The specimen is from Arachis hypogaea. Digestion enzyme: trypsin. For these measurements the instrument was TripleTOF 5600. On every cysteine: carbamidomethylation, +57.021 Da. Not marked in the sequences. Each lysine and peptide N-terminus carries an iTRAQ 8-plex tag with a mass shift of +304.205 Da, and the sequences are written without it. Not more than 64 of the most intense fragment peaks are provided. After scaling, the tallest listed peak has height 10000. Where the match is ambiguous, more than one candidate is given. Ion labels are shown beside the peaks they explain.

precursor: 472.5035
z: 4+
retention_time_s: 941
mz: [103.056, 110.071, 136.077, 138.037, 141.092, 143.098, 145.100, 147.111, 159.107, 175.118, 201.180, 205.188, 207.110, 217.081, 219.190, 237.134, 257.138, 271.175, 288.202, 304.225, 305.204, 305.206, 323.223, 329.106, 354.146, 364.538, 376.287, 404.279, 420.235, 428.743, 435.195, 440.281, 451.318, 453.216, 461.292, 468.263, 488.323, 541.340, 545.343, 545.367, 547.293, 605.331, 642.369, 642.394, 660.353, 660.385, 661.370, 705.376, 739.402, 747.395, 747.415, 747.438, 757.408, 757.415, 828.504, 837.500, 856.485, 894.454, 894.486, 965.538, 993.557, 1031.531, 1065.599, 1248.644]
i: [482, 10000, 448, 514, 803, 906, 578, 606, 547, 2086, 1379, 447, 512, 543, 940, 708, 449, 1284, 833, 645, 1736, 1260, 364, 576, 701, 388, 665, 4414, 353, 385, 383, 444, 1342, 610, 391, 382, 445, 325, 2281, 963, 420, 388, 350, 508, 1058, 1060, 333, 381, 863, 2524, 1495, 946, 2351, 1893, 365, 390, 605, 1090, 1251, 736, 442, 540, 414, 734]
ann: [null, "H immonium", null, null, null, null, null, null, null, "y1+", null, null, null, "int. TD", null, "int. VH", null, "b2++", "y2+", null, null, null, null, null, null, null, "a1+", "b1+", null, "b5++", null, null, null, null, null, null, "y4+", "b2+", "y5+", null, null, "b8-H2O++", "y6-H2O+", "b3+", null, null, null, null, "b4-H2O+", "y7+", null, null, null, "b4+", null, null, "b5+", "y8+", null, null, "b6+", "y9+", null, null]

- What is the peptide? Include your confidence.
  1. VHTDVHFSDGSILR - 0.99

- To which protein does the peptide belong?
  glutamine--tRNA ligase (Ahy_B09g099860, A0A444XUY1), residues 239 to 252 (shared; other genes: 1).

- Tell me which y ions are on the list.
  y1, y2, y4, y5, y7, y8 and y9.

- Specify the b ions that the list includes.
  b1, b2, b3, b4, b5 and b6.